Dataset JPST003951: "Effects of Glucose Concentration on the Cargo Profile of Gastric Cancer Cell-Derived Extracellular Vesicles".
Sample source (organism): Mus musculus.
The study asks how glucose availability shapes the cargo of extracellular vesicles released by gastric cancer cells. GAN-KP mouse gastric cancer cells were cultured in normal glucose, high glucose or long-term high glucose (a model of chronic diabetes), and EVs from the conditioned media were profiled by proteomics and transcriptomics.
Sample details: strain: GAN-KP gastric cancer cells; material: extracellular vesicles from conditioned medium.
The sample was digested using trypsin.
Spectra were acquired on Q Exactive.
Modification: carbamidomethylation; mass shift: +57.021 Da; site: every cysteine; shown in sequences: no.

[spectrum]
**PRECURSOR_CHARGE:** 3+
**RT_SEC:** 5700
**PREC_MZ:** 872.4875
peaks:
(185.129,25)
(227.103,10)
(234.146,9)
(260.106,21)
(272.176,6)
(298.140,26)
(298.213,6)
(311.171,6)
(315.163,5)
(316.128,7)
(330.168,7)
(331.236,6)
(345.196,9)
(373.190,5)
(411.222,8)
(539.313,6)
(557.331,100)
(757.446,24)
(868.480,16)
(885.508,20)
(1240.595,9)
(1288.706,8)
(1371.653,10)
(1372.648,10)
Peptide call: LAIWEATLDKFIESIQSIPEALK
Confidence in the match: 90%
Competing matches: -
Calculated mass: 2614.4258 Da
Precursor mass error: +5.7 ppm
Intensity explained: 75%
Neutral mass: 2614.441 Da
Fragment assignments: 331.236 y_3, 557.331 y_5, 757.446 y_7, 885.508 y_8, 185.129 b_2, 298.213 b_3, 1288.706 b_11, 539.313 y_5-H2O, 868.480 y_8-NH3, 227.103 int. PE, 298.140 int. PEA, 316.128 int. WE, 330.168 int. TLD, 411.222 int. IPEA